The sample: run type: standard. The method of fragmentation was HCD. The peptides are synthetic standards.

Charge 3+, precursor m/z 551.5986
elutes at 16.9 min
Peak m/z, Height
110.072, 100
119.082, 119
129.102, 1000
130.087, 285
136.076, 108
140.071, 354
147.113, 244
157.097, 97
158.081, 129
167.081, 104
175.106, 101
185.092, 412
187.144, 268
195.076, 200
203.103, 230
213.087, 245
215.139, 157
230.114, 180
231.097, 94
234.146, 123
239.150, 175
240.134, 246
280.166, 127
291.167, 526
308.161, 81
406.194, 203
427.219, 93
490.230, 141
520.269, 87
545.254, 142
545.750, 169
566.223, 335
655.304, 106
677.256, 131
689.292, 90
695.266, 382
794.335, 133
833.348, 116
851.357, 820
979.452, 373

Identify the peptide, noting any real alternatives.
ETLTTQKGVEC(cam)DGSK - 0.99

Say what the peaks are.
y1-H2O (129.10); y1-NH3 (130.09); y1 (147.11); GV internal (157.10); TL-CO internal (187.14); a2 (203.10); b2-H2O (213.09); TL internal (215.14); TQ internal (230.11); b2 (231.10); y2 (234.15); y3 (291.17); y4 (406.19); b4-H2O (427.22); y9(2+) (490.23); y10-H2O(2+) (545.25); y10-NH3(2+) (545.75); y5 (566.22); y12(2+) (655.30); y6-H2O (677.26); y6 (695.27); y7 (794.34); y8-H2O (833.35); y8 (851.36); y9 (979.45)

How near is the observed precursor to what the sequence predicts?
Error in ppm: +1.0 (calculated m/z 551.5980).